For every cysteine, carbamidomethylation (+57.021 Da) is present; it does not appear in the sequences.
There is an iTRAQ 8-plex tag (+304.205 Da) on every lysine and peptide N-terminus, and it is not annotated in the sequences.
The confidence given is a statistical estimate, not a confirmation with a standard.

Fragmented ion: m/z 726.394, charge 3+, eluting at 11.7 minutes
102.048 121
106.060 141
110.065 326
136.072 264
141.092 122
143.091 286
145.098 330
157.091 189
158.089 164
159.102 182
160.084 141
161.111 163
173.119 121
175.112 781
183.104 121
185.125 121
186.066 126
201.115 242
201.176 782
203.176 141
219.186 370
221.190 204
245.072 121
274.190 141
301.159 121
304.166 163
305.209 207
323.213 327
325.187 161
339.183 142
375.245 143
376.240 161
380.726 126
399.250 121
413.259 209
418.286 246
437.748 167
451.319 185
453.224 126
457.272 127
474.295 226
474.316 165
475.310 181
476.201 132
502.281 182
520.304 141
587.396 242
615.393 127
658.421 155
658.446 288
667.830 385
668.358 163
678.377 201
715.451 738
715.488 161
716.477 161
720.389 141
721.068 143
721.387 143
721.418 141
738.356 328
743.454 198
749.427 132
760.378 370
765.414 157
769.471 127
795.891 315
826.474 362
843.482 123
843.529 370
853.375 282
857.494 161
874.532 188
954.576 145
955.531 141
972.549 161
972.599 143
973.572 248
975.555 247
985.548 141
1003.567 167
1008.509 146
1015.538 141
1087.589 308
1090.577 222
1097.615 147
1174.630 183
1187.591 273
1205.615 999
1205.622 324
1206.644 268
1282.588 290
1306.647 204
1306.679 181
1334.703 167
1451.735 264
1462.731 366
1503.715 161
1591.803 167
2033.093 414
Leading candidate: LRGENESDEQGAIVTVR
Match confidence: almost certain
Alternatives: n/a
Calculated mass: 2176.1391 Da; Explained intensity: 33%; Backbone bonds with an ion: 11 of 16; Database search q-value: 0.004; Neutral mass: 2176.160 Da; Peptide ends: one end was not made by the enzyme
Peak identities:
274.19 → y2
375.25 → y3
474.30 → y4
587.40 → y5
658.42 → y6
715.45 → y7
972.55 → y9
1087.59 → y10
1174.63 → y11
437.75 → b5++
1003.57 → b6
502.28 → b6++
1090.58 → b7
1205.62 → b8
667.83 → b9++
1462.73 → b10
760.38 → b11++
795.89 → b12++
457.27 → y4-NH3
826.47 → y8-NH3
413.26 → y8-H2O++
955.53 → y9-NH3
743.45 → b4-NH3
857.49 → b5-NH3
985.55 → b6-H2O
1187.59 → b8-H2O
975.56 → a6
720.39 → parent-H2O+++

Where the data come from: The sample was sourced from Arachis hypogaea. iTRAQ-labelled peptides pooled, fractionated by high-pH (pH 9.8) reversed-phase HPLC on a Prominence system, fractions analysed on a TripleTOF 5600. Recorded for this sample: run type: fraction series; material: shell; extract: high-pH reversed-phase peptide fraction; itraq channels: mixed treatment conditions. The peptides come from proteins digested with trypsin. Tandem mass spectra were obtained on TripleTOF 5600.